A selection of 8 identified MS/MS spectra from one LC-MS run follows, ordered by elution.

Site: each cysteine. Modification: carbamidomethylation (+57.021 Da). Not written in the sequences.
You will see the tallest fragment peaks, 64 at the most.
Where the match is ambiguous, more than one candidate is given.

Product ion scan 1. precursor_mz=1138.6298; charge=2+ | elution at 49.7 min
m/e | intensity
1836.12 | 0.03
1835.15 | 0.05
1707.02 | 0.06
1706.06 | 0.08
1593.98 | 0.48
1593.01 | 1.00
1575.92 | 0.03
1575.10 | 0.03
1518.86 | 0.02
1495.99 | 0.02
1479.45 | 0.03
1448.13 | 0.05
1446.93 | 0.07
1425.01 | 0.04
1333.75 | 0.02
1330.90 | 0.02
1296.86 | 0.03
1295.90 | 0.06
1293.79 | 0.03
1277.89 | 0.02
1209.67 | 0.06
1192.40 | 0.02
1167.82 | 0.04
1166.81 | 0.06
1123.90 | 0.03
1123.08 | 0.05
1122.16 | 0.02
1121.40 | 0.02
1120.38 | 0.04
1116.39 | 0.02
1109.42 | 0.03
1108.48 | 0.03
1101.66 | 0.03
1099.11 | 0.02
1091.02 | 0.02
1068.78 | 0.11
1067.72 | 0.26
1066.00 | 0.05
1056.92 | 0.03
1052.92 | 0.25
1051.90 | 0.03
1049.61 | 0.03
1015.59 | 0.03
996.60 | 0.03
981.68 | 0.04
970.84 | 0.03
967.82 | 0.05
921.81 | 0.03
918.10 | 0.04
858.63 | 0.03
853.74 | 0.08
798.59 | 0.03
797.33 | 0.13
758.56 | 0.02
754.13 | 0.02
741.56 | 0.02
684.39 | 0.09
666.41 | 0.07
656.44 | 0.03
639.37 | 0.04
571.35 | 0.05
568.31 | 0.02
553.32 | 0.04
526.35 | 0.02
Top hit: GDLGVEIPAEEVPLVQKELIK
Reliability: near certain, 99%
Residues whose order the peaks leave open: G1-D2, L3-G4, L14-V15, Q16-K21
Ions assigned:
* 553.32 = b(6)-H2O
* 571.35 = b(6)
* 656.44 = a(7)
* 666.41 = b(7)-H2O
* 684.39 = b(7)
* 741.56 = y(6)-NH3
* 758.56 = y(6)
* 797.33 = y(14)++
* 853.74 = y(15)++
* 918.10 = y(16)++
* 967.82 = y(17)++
* 970.84 = y(8)
* 981.68 = b(10)
* 1052.92 = y(19)++
* 1067.72 = y(9)
* 1068.78 = y(9) isotope
* 1166.81 = y(10)
* 1167.82 = y(10) isotope
* 1209.67 = b(12)
* 1277.89 = y(11)-H2O
* 1295.90 = y(11)
* 1296.86 = y(11) isotope
* 1425.01 = y(12)
* 1495.99 = y(13)
* 1518.86 = b(15)
* 1575.92 = y(14)-NH3
* 1593.01 = y(14)
* 1593.98 = y(14) isotope
* 1706.06 = y(15)
* 1707.02 = y(15) isotope
* 1835.15 = y(16)
* 1836.12 = y(16) isotope

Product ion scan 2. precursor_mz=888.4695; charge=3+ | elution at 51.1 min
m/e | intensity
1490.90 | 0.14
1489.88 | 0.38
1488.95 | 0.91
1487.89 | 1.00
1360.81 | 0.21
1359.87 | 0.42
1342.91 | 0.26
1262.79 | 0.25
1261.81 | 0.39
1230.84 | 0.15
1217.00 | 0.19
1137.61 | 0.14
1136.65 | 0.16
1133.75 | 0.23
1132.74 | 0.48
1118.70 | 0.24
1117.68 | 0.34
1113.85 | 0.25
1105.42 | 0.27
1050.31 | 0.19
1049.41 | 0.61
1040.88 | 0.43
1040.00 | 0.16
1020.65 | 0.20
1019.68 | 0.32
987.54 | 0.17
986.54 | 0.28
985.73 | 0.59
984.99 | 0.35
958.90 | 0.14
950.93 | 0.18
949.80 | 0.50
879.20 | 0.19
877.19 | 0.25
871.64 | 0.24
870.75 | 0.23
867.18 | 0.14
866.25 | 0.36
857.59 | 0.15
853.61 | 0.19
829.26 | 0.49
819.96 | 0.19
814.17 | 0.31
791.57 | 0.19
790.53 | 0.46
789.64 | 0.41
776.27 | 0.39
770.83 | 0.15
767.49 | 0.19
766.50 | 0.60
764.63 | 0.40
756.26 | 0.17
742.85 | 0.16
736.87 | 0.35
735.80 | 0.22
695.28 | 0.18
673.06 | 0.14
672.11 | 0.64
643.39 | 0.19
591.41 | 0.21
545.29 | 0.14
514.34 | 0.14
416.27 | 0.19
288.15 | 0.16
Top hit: [Gln->pyro-Glu]-QILTQQALQEGKPENIVAKMVEGR
Reliability: very likely, 90%
Residues whose order the peaks leave open: Q1-I2, T4-Q5, L8-Q9, G11-K12, P13-V17, A18-K19, M20-E22, G23-R24
Ions assigned:
* 591.41 = y(5)
* 672.11 = y(12)++
* 695.28 = b(6)
* 735.80 = y(13)++ or b(20)+++
* 764.63 = y(14)++
* 766.50 = b(7)
* 767.49 = b(7) isotope
* 776.27 = y(21)+++
* 790.53 = y(7)
* 791.57 = y(7) isotope
* 814.17 = y(22)+++
* 819.96 = y(15)-H2O++
* 829.26 = y(15)++
* 949.80 = y(17)++
* 984.99 = y(18)++
* 1049.41 = y(19)++
* 1136.65 = b(10)
* 1137.61 = b(10) isotope
* 1217.00 = b(22)++
* 1342.91 = y(12)

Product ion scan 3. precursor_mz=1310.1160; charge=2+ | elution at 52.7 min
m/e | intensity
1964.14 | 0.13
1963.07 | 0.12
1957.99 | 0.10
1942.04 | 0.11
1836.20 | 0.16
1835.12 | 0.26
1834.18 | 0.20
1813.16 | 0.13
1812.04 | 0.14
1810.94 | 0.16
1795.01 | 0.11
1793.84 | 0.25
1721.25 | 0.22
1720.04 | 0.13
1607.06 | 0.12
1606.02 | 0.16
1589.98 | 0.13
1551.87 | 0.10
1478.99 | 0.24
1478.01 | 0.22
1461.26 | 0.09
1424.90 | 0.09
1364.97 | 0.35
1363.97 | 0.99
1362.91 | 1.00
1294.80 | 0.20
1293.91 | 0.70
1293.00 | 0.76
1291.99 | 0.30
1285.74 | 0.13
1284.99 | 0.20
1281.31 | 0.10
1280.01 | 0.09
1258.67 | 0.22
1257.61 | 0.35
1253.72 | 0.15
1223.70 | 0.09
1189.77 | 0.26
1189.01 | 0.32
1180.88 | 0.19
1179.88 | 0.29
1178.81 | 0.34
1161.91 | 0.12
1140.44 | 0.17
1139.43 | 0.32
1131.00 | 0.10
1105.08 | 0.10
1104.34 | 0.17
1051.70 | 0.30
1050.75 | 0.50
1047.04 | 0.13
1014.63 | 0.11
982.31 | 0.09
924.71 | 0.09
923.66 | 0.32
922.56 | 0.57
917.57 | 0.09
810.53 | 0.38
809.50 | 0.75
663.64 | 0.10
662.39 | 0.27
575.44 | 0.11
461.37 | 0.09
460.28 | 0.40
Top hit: NEVANEENNQDALQKLFSDIATR
Reliability: near certain, 99%
Residues whose order the peaks leave open: N1-E2, A4-E6, I20-R23
Ions assigned:
* 460.28 = y(4)
* 461.37 = y(4) isotope
* 575.44 = y(5)
* 662.39 = y(6)
* 809.50 = y(7)
* 810.53 = y(7) isotope
* 917.57 = y(16)++
* 922.56 = y(8)
* 923.66 = y(8) isotope
* 982.31 = y(17)++
* 1014.63 = b(9)
* 1050.75 = y(9)
* 1051.70 = y(9) isotope
* 1139.43 = y(20)++
* 1178.81 = y(10)
* 1179.88 = y(10) isotope
* 1189.01 = y(21)++
* 1257.61 = b(11)
* 1258.67 = b(11) isotope
* 1291.99 = y(11)
* 1362.91 = y(12)
* 1363.97 = y(12) isotope
* 1478.01 = y(13)
* 1478.99 = y(13) isotope
* 1551.87 = b(14)-H2O
* 1606.02 = y(14)
* 1607.06 = y(14) isotope
* 1720.04 = y(15)
* 1793.84 = b(16)-NH3
* 1795.01 = b(16)-NH3 isotope
* 1810.94 = b(16)
* 1812.04 = b(16) isotope
* 1834.18 = y(16)
* 1835.12 = y(16) isotope
* 1957.99 = b(17)
* 1963.07 = y(17)
* 1964.14 = y(17) isotope

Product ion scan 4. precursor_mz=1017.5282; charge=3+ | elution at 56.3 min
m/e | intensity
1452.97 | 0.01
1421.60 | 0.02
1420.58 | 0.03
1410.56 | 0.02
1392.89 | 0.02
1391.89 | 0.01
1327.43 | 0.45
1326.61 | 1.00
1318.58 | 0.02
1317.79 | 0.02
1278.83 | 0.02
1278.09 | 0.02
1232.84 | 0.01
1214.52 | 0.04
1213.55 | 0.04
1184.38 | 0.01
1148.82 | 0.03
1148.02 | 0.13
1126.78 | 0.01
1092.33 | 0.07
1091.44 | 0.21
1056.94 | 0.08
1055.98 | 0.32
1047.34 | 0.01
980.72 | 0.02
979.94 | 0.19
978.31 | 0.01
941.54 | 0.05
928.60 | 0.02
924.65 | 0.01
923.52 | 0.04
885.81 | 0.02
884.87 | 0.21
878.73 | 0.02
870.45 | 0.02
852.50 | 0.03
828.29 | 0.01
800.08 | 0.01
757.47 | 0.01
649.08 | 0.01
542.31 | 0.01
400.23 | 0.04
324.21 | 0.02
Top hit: GGPGMPEMLAPTSQIVGMGLGPKVALITDGR
Reliability: very likely, 90%
Residues whose order the peaks leave open: P11-R31
Ions assigned:
* 400.23 = b(5)
* 870.45 = b(9)
* 884.87 = y(26)+++
* 923.52 = b(10)-H2O
* 924.65 = b(10)-H2O isotope
* 928.60 = y(27)+++
* 941.54 = b(10)
* 979.94 = y(29)+++
* 1055.98 = y(21)++
* 1091.44 = y(22)++
* 1148.02 = y(23)++
* 1213.55 = y(24)++
* 1278.09 = y(25)++
* 1278.83 = y(13)-H2O
* 1326.61 = y(26)++
* 1420.58 = y(28)++

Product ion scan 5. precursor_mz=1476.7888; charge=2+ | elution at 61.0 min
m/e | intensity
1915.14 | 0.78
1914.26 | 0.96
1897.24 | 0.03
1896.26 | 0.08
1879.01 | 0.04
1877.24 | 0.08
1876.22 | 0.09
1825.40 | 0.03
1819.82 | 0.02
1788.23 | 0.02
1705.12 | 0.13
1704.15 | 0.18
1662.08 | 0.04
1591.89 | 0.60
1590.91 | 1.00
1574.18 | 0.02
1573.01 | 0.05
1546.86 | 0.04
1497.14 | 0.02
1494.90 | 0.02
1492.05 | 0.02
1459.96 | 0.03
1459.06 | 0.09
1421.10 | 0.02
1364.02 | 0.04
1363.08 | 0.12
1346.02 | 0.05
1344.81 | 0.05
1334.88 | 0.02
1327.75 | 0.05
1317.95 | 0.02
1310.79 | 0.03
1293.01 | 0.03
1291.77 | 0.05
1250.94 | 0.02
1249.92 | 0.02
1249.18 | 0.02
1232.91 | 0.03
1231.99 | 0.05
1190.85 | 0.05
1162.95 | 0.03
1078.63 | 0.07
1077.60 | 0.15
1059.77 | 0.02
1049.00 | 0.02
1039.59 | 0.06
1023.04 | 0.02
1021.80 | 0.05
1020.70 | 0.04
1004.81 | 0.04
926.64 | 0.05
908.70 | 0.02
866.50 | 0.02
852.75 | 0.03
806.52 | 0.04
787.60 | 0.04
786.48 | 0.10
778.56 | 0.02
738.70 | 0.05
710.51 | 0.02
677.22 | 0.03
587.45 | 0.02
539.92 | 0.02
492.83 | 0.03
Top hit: LALQNESLGLPLLPTTTIGSFPQSAEVR
Reliability: very likely, 90%
Residues whose order the peaks leave open: L1-G9, P11-L12, P14-T16, S20-F21, P22-R28
Ions assigned:
* 786.48 = y(7)
* 787.60 = y(7) isotope
* 908.70 = b(9)-H2O
* 926.64 = b(9)
* 1020.70 = y(9)
* 1021.80 = b(10)-H2O
* 1039.59 = b(10)
* 1059.77 = y(10)-H2O
* 1077.60 = y(10)
* 1078.63 = y(10) isotope
* 1190.85 = y(11)
* 1231.99 = b(12)-H2O
* 1249.92 = b(12)
* 1250.94 = b(12) isotope
* 1291.77 = y(12)
* 1344.81 = b(13)-H2O
* 1363.08 = b(13)
* 1364.02 = b(13) isotope
* 1573.01 = y(15)-H2O
* 1574.18 = y(15)-H2O isotope
* 1590.91 = y(15)
* 1591.89 = y(15) isotope
* 1662.08 = b(16)
* 1704.15 = y(16)
* 1705.12 = y(16) isotope
* 1876.22 = b(18)
* 1877.24 = b(18) isotope
* 1896.26 = y(18)-H2O
* 1914.26 = y(18)
* 1915.14 = y(18) isotope

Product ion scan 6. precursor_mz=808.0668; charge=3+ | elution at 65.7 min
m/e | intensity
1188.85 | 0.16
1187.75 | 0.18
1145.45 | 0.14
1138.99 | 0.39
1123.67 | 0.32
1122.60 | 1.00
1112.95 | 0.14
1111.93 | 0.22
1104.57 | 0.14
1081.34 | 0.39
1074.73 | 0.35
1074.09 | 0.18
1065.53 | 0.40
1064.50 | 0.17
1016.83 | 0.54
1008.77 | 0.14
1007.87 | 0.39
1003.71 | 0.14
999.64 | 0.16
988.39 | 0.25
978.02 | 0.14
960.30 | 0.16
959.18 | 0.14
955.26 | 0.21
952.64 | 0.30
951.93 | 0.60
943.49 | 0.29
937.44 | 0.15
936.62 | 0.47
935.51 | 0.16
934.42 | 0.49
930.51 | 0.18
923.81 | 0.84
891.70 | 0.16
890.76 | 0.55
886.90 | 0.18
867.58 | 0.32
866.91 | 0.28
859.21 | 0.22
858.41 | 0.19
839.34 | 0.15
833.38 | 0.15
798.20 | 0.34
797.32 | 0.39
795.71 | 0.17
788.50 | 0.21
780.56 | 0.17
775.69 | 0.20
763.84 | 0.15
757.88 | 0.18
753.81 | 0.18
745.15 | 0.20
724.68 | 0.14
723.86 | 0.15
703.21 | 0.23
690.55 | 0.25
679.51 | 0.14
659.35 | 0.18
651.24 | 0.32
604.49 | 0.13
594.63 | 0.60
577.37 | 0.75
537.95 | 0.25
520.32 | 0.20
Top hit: YKELQDIIAILGMDELGEEDK
Reliability: near certain, 99%
Residues whose order the peaks leave open: Y1-I8, D14-E15
Ions assigned:
* 520.32 = y(4)
* 537.95 = b(9)++
* 577.37 = y(5)
* 594.63 = b(10)++
* 651.24 = b(11)++
* 679.51 = b(12)++
* 690.55 = y(6)
* 745.15 = b(13)++
* 923.81 = b(16)++
* 934.42 = y(8)
* 935.51 = y(8) isotope
* 951.93 = b(17)++
* 1003.71 = b(8)
* 1016.83 = b(18)++
* 1065.53 = y(9)
* 1074.73 = b(9)
* 1081.34 = b(19)++
* 1122.60 = y(10)
* 1123.67 = y(10) isotope
* 1138.99 = b(20)++
* 1187.75 = b(10)
* 1188.85 = b(10) isotope

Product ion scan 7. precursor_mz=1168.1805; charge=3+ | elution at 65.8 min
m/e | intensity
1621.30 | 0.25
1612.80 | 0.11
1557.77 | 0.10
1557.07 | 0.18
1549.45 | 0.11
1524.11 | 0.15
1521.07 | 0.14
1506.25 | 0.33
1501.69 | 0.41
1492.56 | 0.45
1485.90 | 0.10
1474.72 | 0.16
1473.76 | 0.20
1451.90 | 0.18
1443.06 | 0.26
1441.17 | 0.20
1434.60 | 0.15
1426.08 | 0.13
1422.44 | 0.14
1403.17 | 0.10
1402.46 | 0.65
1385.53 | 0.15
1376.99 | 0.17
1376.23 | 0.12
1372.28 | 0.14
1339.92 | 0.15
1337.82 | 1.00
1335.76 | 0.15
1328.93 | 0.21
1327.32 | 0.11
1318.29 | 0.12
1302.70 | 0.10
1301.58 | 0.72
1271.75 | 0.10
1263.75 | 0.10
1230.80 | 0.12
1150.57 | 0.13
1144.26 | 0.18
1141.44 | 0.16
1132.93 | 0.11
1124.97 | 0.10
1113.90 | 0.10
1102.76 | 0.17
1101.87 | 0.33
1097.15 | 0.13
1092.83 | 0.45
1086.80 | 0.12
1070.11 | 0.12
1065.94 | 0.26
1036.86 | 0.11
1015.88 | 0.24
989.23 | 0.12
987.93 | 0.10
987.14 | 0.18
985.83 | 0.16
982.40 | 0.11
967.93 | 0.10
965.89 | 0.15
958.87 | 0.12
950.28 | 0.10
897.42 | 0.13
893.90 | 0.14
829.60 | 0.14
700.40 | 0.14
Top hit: AWMIVVEPSDASEIEKLMTAEQYEEMTQED
Reliability: very likely, 90%
Residues whose order the peaks leave open: A1-M3, I4-V5, P8-L17, E21-E24, E25-M26, T27-D30
Ions assigned:
* 700.40 = b(6)
* 829.60 = b(15)++ or b(7)
* 950.28 = b(17)++
* 1015.88 = b(18)++
* 1065.94 = b(19)++
* 1092.83 = b(20)-H2O++
* 1101.87 = b(20)++
* 1301.58 = y(10)
* 1302.70 = y(10) isotope
* 1337.82 = y(23)++
* 1376.23 = b(24)++
* 1402.46 = y(24)++
* 1451.90 = y(25)++
* 1473.76 = y(12)
* 1474.72 = y(12) isotope
* 1506.25 = b(26)++
* 1557.77 = y(27)++

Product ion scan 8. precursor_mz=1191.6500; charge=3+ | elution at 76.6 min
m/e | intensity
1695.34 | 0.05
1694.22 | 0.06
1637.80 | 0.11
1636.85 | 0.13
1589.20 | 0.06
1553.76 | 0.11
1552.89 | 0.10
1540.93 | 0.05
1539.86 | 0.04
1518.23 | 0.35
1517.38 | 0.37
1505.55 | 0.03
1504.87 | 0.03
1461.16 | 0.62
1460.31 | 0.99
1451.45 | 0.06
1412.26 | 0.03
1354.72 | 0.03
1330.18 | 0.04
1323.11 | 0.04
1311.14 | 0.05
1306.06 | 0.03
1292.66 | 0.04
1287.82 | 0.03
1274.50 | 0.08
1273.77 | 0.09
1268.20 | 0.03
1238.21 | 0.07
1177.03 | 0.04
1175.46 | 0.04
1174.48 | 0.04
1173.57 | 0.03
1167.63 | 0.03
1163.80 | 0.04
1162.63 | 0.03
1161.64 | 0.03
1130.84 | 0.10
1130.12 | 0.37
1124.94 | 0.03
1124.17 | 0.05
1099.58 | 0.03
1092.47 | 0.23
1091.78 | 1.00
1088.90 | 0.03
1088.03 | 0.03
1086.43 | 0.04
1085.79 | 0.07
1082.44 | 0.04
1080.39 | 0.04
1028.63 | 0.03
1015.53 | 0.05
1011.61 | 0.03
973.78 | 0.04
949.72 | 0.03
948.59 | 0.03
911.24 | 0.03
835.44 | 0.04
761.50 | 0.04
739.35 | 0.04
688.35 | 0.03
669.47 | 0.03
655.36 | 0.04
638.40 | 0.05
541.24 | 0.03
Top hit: SVDPAANPYLALSVLLAAGLDGIKNKLEAPAPIDR
Reliability: very likely, 90%
Residues whose order the peaks leave open: S1-V2, P4-A6, P8-L10, L12-L20, D21-E28, A29-R35
Ions assigned:
* 541.24 = b(6)
* 655.36 = b(7)
* 739.35 = y(7)
* 1028.63 = b(10)
* 1091.78 = y(32)+++
* 1092.47 = y(10)-NH3
* 1099.58 = b(11)
* 1130.12 = y(33)+++
* 1460.31 = y(28)++
* 1504.87 = y(14)-NH3
* 1636.85 = y(15)
* 1637.80 = y(15) isotope
* 1694.22 = y(33)++

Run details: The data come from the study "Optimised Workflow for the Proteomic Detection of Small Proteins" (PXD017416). The sample comes from Bacillus subtilis subsp. subtilis str. 168. Conditions of this sample: strain: 168 trp+; material: cells (intracellular proteins); extract: Arg-C digest; method: LTQ Orbitrap Elite, CID. The fragmentation method was CID. Expect fragment mass errors of up to 0.5 m/z.